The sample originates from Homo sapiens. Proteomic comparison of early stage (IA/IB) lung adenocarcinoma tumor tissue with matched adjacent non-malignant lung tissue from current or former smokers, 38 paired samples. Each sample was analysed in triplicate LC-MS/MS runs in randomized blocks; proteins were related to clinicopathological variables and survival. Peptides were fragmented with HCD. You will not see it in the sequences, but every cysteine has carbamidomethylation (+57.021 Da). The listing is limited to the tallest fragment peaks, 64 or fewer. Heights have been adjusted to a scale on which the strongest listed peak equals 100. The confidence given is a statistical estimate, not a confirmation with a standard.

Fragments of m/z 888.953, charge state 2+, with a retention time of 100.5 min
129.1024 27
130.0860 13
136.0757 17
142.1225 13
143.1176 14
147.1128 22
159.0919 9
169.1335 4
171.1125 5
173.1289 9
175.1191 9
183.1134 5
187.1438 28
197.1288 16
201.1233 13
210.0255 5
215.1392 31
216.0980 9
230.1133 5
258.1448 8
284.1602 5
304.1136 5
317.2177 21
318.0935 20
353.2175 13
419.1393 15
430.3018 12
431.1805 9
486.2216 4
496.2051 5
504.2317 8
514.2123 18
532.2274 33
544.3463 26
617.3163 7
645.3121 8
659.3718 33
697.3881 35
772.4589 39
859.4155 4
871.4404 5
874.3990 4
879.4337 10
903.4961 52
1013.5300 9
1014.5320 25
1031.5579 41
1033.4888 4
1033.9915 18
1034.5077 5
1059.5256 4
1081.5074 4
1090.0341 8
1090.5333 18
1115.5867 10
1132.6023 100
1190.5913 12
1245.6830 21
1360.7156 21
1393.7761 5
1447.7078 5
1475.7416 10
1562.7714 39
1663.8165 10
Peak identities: y1 (147.1128) | y3 (317.2177) | y4 (430.3018) | y5 (544.3463) | y6 (659.3718) | y7 (772.4589) | y8 (903.4961) | y9 (1031.5579) | y10 (1132.6023) | y11 (1245.6830) | y12 (1360.7156) | y13 (1475.7416) | y14 (1562.7714) | y15 (1663.8165) | b2 (215.1392) | b5 (532.2274) | b6 (645.3121) | y1-H2O (129.1024) | y1-NH3 (130.0860) | y9-NH3 (1014.5320) | y10-NH3 (1115.5867) | b2-H2O (197.1288) | b3-H2O (284.1602) | b5-H2O (514.2123) | a2 (187.1438) | a5 (504.2317) | a6 (617.3163) | internal LG-CO (143.1176) | internal LG (171.1125) | internal TQ (230.1133) | internal TSD (304.1136) | internal SDD (318.0935) | internal TSDD (419.1393) | internal SDDL (431.1805)
Peptide call: ITSDDLTQMLDNLGLK (prob. 99%)
Modifications: none; Elemental formula: C75H129N19O28S; Calculated monoisotopic mass: 1775.8975 Da; Intensity explained: 73%; Protein match: Histamine N-methyltransferase (HNMT, P50135); Organism: Homo sapiens; Observed mass: 1775.891 Da